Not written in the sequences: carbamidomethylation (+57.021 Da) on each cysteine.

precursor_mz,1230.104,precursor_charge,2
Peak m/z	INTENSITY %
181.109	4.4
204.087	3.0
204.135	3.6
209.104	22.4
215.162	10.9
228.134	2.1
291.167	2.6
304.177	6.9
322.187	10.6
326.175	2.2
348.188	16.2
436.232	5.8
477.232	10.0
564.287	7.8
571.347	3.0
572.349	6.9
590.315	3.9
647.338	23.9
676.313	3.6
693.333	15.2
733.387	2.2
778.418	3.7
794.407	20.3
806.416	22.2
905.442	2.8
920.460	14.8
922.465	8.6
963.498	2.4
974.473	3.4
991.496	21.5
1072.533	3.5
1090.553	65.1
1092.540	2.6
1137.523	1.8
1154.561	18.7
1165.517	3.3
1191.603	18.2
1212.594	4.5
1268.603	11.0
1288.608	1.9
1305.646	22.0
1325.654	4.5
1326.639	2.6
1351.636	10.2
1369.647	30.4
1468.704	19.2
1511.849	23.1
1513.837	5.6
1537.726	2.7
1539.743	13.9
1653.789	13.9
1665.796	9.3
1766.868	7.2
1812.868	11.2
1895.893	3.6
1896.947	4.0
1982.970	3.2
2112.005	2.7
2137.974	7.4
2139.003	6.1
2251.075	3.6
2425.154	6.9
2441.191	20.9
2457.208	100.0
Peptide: HAINQEINAYNTPAQFGLEGSGK (firm, 99%)
Mods: none | Explained intensity: 69% | Bond coverage: 19 of 22 | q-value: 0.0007 | Protein match: Apolipoprotein B-100 (apobb.2, A0A8M1RMK1) | Residues: 1661-1683 | Taxon: Danio rerio | Neutral mass: 2458.193 Da
Ion assignments:
- a2, 181.109
- y2, 204.135
- b2, 209.104
- internal-IN, 228.134
- y3, 291.167
- b3-18, 304.177
- b3, 322.187
- y4, 348.188
- b4, 436.232
- y5, 477.232
- b5, 564.287
- y6, 590.315
- y7, 647.338
- b6-17, 676.313
- b6, 693.333
- a7, 778.418
- y8, 794.407
- b7, 806.416
- y9-17, 905.442
- b8, 920.460
- y9, 922.465
- a9, 963.498
- b9-17, 974.473
- b9, 991.496
- y11-18, 1072.533
- y11, 1090.553
- b10-17, 1137.523
- b10, 1154.561
- y12, 1191.603
- b11, 1268.603
- y13-17, 1288.608
- y13, 1305.646
- b12-18, 1351.636
- b12, 1369.647
- y14, 1468.704
- b14, 1537.726
- y15, 1539.743
- y16, 1653.789
- b15, 1665.796
- y17, 1766.868
- b16, 1812.868
- b18, 1982.970
- b19, 2112.005
- y21, 2251.075

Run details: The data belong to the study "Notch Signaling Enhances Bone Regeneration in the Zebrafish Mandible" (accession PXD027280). Sample organism: Danio rerio. Homogenized mandible tissue protein (200 µg) digested by FASP with LysC and trypsin, C18 desalted; nanoUPLC 180 min reversed-phase gradient on Q Exactive HF, positive ESI, Top15 data-dependent HCD. Sample conditions: material: regenerating mandible tissue. The sample was digested using trypsin. Instrument: Q Exactive HF. These are deconvoluted peaks, so an ion of higher charge, the precursor included, can appear at its 1+ m/z.